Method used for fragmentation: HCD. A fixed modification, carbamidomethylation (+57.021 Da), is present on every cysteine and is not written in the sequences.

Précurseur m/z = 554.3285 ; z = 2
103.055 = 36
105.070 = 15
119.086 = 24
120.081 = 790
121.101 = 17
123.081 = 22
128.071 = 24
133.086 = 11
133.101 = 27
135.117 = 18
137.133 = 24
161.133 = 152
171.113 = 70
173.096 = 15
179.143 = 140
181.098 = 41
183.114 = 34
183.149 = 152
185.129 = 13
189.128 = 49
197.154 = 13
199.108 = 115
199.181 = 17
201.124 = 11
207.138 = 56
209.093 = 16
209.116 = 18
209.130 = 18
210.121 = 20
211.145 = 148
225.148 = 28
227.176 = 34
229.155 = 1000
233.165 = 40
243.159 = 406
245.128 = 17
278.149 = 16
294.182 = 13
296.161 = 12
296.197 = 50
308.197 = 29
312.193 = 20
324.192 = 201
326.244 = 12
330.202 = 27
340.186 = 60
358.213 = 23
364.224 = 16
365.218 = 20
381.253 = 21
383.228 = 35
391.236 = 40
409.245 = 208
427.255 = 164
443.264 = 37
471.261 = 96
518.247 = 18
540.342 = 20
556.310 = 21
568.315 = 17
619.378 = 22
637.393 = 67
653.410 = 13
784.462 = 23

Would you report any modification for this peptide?
Yes, the peptide carries cyclisation to pyroglutamate on the N-terminus.

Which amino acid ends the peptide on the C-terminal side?
L/I, leucine or isoleucine.

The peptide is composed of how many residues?
The peptide has 10 residues.

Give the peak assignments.
120.081 (immonium F); 171.113 (PT-CO internal); 181.098 (PT-H2O internal); 183.114 (a2); 199.108 (PT internal); 211.145 (y2-H2O); 229.155 (y2); 245.128 (FP internal); 278.149 (PTP-H2O internal); 296.161 (PTP internal); 296.197 (a3); 308.197 (PLP internal); 312.193 (y3-H2O); 324.192 (b3); 330.202 (y3); 358.213 (LFP internal); 409.245 (y4-H2O); 427.255 (y4); 443.264 (a4); 471.261 (b4); 540.342 (y5); 568.315 (b5); 619.378 (y6-H2O); 637.393 (y6); 784.462 (y7)

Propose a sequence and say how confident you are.
(pyro)-QVLFPLPTPL, near certain